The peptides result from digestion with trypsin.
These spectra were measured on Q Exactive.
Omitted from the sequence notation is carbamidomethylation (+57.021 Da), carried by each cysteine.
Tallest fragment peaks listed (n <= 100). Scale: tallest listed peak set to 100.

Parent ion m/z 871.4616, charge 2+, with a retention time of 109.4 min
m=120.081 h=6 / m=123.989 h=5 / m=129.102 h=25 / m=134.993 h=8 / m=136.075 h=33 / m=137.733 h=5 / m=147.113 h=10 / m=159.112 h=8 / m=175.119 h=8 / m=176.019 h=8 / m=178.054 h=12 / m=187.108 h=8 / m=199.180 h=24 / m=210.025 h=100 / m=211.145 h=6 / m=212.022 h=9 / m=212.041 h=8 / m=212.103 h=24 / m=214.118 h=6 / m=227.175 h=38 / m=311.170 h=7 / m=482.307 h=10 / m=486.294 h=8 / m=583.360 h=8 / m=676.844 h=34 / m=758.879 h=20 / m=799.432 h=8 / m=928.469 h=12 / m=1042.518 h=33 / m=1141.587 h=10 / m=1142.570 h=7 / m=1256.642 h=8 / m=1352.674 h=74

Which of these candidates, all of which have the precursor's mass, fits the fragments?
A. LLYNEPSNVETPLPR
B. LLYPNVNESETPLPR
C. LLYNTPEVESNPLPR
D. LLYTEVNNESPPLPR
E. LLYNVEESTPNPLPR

B, that is, LLYPNVNESETPLPR. Matches (b and y ions) = 6 for A, 10 for B, 5 for C, 5 for D and 5 for E.

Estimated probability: 0.99
Fragment annotation: 136.075 [immonium Y] | 175.119 [y1] | 199.180 [a2] | 211.145 [int(PL)] | 212.103 [int(PN)] | 214.118 [int(NV)] | 227.175 [b2] | 311.170 [int(PNV)] | 482.307 [y4] | 583.360 [y5] | 676.844 [y12++] | 799.432 [y7] | 928.469 [y8] | 1042.518 [y9] | 1141.587 [y10] | 1352.674 [y12]